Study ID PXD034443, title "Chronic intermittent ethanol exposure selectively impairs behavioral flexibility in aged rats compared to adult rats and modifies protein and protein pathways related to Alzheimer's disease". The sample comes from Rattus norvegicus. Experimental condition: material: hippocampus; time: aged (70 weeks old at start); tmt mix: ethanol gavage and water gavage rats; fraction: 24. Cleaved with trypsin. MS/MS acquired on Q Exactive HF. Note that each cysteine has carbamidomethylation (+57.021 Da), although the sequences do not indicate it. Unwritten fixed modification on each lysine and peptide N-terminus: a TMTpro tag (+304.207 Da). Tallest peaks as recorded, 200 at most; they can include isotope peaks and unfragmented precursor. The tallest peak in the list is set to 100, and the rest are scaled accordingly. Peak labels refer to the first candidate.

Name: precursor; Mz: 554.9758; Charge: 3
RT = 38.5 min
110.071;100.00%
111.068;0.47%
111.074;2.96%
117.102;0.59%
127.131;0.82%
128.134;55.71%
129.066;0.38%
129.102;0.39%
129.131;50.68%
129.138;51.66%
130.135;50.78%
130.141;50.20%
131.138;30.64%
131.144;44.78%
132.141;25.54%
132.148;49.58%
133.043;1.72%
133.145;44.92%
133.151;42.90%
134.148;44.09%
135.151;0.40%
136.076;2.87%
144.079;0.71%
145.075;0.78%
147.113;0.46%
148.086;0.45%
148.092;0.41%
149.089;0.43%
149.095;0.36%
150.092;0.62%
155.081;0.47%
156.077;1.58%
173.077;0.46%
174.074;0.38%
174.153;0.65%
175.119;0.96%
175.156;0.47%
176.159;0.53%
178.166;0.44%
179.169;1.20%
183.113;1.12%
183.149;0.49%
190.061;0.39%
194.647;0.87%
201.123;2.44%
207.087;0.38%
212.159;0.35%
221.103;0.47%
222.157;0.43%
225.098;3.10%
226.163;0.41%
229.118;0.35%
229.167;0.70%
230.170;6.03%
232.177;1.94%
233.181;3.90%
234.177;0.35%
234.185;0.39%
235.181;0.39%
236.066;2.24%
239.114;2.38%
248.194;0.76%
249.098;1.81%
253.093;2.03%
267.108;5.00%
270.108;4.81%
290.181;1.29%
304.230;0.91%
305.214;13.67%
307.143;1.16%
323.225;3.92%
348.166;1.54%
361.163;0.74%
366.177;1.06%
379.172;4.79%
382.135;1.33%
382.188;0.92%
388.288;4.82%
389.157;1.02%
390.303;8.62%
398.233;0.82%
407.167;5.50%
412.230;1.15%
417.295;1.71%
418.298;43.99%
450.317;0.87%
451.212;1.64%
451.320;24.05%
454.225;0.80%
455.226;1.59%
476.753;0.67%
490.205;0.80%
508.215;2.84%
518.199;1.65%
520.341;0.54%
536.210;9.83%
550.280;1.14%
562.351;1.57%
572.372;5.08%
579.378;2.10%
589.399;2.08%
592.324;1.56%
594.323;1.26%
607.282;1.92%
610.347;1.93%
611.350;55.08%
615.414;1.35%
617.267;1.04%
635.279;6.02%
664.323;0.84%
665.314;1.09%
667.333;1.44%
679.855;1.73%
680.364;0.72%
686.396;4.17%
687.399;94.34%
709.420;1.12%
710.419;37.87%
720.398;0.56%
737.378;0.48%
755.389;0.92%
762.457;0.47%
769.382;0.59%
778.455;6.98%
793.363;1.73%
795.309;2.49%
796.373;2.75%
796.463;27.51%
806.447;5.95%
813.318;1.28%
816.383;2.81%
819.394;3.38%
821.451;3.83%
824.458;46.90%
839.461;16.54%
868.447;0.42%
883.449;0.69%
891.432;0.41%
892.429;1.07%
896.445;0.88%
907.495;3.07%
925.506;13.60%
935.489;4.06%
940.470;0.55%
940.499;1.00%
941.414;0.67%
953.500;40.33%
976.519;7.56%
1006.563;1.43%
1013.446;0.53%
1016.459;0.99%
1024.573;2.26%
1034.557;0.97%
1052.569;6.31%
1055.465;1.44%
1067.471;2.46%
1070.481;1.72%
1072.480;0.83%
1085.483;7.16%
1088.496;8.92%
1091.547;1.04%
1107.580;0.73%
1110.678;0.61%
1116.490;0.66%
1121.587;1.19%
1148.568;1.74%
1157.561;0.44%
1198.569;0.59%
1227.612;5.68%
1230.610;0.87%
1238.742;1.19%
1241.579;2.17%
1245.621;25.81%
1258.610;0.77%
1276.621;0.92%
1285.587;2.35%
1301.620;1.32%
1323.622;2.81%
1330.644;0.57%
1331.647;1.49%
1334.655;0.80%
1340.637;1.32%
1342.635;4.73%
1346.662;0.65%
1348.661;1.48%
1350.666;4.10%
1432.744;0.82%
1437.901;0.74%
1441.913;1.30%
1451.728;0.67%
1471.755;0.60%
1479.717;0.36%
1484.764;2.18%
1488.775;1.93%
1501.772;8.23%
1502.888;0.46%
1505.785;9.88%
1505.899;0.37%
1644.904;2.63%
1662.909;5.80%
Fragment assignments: 451.320 -> y1; 226.163 -> y1²⁺; 611.350 -> y2; 710.419 -> y3; 839.461 -> y4; 976.519 -> y5; 1091.547 -> y6; 1148.568 -> y7; 1245.621 -> y8; 418.298 -> b1; 572.372 -> b3; 687.399 -> b4; 824.458 -> b5; 953.500 -> b6; 1052.569 -> b7; 594.323 -> y2-NH3; 821.451 -> y4-H2O; 1227.612 -> y8-H2O; 806.447 -> b5-H2O; 935.489 -> b6-H2O; 1034.557 -> b7-H2O; 390.303 -> a1; 796.463 -> a5; 925.506 -> a6; 1024.573 -> a7; 1662.909 -> precursor; 155.081 -> int(PG); 201.123 -> int(EV-CO); 225.098 -> int(DH-CO); 229.118 -> int(EV); 239.114 -> int(HE-CO); 249.098 -> int(HE-H2O); 253.093 -> int(DH); 267.108 -> int(HE); 270.108 -> int(PGD); 348.166 -> int(HEV-H2O); 366.177 -> int(HEV); 382.135 -> int(DHE); 407.167 -> int(PGDH); 536.210 -> int(PGDHE); 635.279 -> int(PGDHEV); 110.071 -> imm. H; 133.043 -> imm. C(cam); 305.214 -> tag ion; 127.131 -> tag reporter; 128.134 -> tag reporter; 129.131 -> tag reporter; 129.138 -> tag reporter; 130.135 -> tag reporter; 130.141 -> tag reporter; 131.138 -> tag reporter; 131.144 -> tag reporter; 132.141 -> tag reporter; 132.148 -> tag reporter; 133.145 -> tag reporter; 133.151 -> tag reporter; 134.148 -> tag reporter; 135.151 -> tag reporter; 111.074 -> imm. H M+1
First choice: LPGDHEVCK (very high)
Explained intensity: 85%
Backbone bonds with an ion: 8 of 8
Precursor neutral mass: 1661.906 Da
Residues whose order the peaks leave open: none